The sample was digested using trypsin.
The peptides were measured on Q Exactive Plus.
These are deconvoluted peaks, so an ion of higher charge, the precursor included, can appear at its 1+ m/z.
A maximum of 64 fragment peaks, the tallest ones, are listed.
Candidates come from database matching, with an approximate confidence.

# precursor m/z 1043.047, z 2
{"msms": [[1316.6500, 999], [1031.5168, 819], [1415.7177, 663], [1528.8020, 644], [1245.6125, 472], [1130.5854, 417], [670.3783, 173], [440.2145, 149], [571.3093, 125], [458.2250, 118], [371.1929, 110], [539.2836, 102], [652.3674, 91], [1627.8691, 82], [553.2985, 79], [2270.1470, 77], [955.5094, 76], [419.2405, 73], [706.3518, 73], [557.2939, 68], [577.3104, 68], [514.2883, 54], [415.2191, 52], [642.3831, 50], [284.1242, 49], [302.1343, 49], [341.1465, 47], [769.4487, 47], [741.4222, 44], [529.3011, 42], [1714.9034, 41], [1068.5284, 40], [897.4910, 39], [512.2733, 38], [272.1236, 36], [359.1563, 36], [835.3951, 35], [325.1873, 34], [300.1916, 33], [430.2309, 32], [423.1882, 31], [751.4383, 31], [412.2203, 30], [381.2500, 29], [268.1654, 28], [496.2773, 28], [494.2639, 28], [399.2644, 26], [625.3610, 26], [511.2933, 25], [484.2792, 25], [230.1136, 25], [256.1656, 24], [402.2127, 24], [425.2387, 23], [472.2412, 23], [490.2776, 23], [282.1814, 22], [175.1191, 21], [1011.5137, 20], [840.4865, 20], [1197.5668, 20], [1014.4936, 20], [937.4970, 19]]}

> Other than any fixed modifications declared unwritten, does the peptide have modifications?
None.

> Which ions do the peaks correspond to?
- 175.1191: y1
- 419.2405: y3
- 490.2776: y4
- 577.3104: y5
- 706.3518: y6
- 835.3951: y7
- 1031.5168: y9
- 1130.5854: y10
- 1245.6125: y11
- 1316.6500: y12
- 1415.7177: y13
- 1528.8020: y14
- 1627.8691: y15
- 1714.9034: y16
- 256.1656: b3
- 371.1929: b4
- 458.2250: b5
- 557.2939: b6
- 670.3783: b7
- 769.4487: b8
- 840.4865: b9
- 955.5094: b10
- 402.2127: y3-NH3
- 1014.4936: y9-NH3
- 440.2145: b5-H2O
- 539.2836: b6-H2O
- 652.3674: b7-H2O
- 751.4383: b8-H2O
- 937.4970: b10-H2O
- 430.2309: a5
- 529.3011: a6
- 642.3831: a7
- 272.1236: internal-GVD
- 282.1814: internal-SVL-H2O
- 284.1242: internal-VDS-H2O
- 300.1916: internal-SVL
- 302.1343: internal-VDS
- 359.1563: internal-GVDS
- 415.2191: internal-DSVL
- 425.2387: internal-VPVE

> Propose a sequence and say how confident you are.
VGVDSVLVADVPVEESAPFR
Est. probability: 99%
Competing matches: none close

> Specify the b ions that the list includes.
b3, b4, b5, b6, b7, b8, b9 and b10.

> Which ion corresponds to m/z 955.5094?
For m/z 955.5094, the assignment is b10: the first 10 residues (VGVDSVLVAD), charge 1+.

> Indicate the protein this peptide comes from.
tryptophan synthase (trpA_1, A0A377LYF8), residues 38 to 57; number of other genes with the same peptide: 1.

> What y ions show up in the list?
y1, y3, y4, y5, y6, y7, y9, y10, y11, y12, y13, y14, y15 and y16.